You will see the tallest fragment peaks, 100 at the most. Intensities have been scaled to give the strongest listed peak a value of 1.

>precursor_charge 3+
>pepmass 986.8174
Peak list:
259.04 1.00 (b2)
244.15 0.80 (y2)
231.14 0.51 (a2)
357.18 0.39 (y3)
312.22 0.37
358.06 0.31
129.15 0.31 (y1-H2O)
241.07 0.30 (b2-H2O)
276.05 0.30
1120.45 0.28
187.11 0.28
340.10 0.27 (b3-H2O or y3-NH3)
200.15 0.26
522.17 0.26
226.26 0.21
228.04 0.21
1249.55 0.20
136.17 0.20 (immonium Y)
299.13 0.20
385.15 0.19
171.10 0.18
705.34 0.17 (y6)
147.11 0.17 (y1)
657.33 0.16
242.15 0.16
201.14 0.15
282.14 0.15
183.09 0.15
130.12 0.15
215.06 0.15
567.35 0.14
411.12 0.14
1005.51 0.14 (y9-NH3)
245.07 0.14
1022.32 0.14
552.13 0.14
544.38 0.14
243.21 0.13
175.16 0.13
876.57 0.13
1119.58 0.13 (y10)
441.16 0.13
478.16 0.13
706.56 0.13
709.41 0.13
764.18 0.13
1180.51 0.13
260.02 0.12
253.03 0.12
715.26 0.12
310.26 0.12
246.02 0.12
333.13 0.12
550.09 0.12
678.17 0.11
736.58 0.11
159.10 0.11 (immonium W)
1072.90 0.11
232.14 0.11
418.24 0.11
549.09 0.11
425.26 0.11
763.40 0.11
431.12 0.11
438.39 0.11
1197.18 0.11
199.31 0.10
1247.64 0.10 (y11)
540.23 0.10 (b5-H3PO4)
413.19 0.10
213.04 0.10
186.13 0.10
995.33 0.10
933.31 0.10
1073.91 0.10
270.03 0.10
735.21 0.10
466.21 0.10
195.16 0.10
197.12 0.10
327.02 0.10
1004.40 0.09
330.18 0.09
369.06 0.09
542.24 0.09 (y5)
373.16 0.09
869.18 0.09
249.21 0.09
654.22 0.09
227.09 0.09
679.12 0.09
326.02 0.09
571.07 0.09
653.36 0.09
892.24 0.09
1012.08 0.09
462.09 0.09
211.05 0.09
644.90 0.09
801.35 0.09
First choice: EEVVT[Phospho]IDTWM[Oxidation]QGLLKPTCLYGQLPK
Confidence in the match: 55%
Other contenders: EEVVTIDT[Phospho]WM[Oxidation]QGLLKPTCLYGQLPK (confidence 40%)

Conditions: The sample analysed here came from Mus musculus. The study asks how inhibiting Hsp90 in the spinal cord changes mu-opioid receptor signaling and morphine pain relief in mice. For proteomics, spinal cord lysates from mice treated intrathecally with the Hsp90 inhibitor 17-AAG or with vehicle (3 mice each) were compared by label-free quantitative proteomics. Sample details: material: spinal cord lysate; extract: SDS-PAGE gel slice, in-gel trypsin digest. Source instrument: Orbitrap Fusion Lumos. Fragments were measured at unit resolution, so match them within 0.5 m/z.